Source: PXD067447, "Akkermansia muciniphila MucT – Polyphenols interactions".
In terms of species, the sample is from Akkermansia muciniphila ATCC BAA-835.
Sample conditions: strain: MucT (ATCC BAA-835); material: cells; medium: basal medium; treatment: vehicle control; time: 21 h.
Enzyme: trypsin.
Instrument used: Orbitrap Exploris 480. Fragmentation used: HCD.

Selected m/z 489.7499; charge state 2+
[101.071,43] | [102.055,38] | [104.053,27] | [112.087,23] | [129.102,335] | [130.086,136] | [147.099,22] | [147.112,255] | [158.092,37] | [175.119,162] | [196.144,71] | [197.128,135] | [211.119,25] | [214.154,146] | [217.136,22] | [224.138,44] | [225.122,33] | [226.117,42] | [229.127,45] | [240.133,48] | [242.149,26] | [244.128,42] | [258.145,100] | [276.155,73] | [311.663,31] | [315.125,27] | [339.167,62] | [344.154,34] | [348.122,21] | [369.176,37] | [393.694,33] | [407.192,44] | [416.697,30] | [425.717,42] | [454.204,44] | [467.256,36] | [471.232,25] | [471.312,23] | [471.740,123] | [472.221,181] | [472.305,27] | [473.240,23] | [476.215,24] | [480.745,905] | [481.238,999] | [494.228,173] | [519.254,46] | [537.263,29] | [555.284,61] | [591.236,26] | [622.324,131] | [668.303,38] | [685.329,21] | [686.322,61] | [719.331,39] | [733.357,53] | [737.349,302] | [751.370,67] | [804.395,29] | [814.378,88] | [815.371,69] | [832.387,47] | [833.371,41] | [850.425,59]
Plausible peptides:
1) QLDKSMEK 99%
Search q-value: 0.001 | Protein: Uncharacterized protein (Amuc_1213, B2URF3) | Protein positions: 70-77 | Order not shown by the fragments: none
Fragment matches: 481.24 is parent-NH3++, 480.75 is parent-H2O++, 129.10 is y1-H2O+, 737.35 is y6+, 147.11 is y1+, 494.23 is y4+, 214.15 is a2+, 130.09 is y1-NH3+, 622.32 is y5+, 258.15 is y2-H2O+, 814.38 is b7-H2O+, 276.16 is y2+, 815.37 is b7-NH3+, 339.17 is b3-H2O+, 686.32 is b6-NH3+, 555.28 is b5-NH3+, 850.43 is y7+, 832.39 is b7+, 224.14 is b2-H2O+, 407.19 is y3+, 101.07 is a1+, 425.72 is y7++, 244.13 is int DK, 719.33 is y6-H2O+, 102.06 is Imm-E, 369.18 is y6++, 467.26 is b4-H2O+, 225.12 is b2-NH3+, 311.66 is y5++, 416.70 is b7++, 804.40 is a7+, 104.05 is Imm-M, 242.15 is b2+, 476.22 is y4-H2O+, 348.12 is int SME, 685.33 is b6-H2O+